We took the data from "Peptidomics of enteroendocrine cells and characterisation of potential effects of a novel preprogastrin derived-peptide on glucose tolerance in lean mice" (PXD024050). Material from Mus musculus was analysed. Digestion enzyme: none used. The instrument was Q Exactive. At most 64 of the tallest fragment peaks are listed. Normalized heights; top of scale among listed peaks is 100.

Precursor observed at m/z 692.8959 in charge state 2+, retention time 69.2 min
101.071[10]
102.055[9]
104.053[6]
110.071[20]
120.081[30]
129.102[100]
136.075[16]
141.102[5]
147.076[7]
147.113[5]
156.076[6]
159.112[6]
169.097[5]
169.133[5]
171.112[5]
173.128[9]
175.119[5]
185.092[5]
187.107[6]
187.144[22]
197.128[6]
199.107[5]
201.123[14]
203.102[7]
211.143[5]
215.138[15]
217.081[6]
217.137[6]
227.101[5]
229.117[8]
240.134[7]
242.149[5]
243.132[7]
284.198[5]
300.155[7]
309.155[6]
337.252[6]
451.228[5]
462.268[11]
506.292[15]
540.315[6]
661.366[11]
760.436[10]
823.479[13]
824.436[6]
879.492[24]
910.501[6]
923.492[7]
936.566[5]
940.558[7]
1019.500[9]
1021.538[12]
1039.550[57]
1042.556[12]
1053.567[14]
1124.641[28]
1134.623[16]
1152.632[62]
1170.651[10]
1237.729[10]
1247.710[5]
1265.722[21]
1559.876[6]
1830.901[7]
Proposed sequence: TLKYPIEHGIIT
Match confidence: 0.99
Mods: none; Formula: C65H105N15O18; Calculated mass: 1383.7762 Da; Share of listed intensity explained: 49%; Bonds covered: 7 of 11; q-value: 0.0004; Residues the ladder does not order: T1-L2, P5-E7, H8-G9
Identified fragments: y1-H2O = 102.055, imm(H) = 110.071, imm(Y) = 136.075, internal GI = 171.112, a2 = 187.144, b2-H2O = 197.128, internal PI = 211.143, b2 = 215.138, internal IE = 243.132, internal GII = 284.198, b4 = 506.292, y5 = 540.315, y8 = 879.492, b9-H2O = 1021.538, b9 = 1039.550, y9 = 1042.556, a10 = 1124.641, b10-H2O = 1134.623, b10 = 1152.632, y10 = 1170.651, a11 = 1237.729, b11-H2O = 1247.710, b11 = 1265.722